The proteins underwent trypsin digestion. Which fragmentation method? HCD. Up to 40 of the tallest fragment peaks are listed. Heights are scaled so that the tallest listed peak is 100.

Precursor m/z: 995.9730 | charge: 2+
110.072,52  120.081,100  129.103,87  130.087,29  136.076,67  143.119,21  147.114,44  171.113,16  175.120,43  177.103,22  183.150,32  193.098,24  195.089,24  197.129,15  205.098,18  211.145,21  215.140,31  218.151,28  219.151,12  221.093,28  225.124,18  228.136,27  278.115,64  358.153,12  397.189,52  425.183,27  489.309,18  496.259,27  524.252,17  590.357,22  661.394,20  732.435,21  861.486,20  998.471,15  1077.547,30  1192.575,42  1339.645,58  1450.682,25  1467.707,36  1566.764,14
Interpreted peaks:
120.08,imm(F)
129.10,y1-H2O
136.08,imm(Y)
278.12,b3
1339.65,y13
397.19,a4
147.11,y1
1192.58,y12
1467.71,y14
1077.55,y11
130.09,y1-NH3
221.09,b2
218.15,y2
228.14,int. VQ
496.26,a5
425.18,b4
1450.68,y14-NH3
193.10,a2
590.36,y6
177.10,int. GF-CO
732.44,y8
661.39,y7
489.31,y5
205.10,int. GF
524.25,b5
1566.76,y15
Likeliest peptide: GYGFVQFDSEEAATSAIAK
How sure: almost certain, 99%
Precursor mass error: -0.3 ppm; Bonds covered: 13 of 18; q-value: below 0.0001; Order not fixed by the main ion series: G1-Y2, S9-E11, S15-I17